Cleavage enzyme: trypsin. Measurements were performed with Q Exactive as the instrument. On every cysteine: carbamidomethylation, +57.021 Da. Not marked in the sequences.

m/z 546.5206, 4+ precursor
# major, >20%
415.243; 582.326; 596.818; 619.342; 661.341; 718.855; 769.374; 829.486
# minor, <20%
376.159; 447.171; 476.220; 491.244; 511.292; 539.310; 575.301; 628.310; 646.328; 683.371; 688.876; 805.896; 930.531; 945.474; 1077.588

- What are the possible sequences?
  {"AKM[Oxidation]EVATDEDFTPIKQDTK": "confident, 99%"}

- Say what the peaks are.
  829.486 is y7, 718.855 is y12++, 769.374 is y13++, 661.341 is y11++, 619.342 is y5, 582.326 is b6-CH4SO, 415.243 is y7++, 596.818 is y10++, 646.328 is b6, 476.220 is b4, 376.159 is int. M[Oxidation]EV, 1077.588 is y9, 930.531 is y8, 491.244 is y4, 539.310 is y9++, 511.292 is b5-CH4SO, 628.310 is b6-H2O

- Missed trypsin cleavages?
  2 (after K2 and K15).

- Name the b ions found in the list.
  b4 and b6.

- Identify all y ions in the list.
  y4, y5, y7, y8, y9, y10, y11, y12 and y13.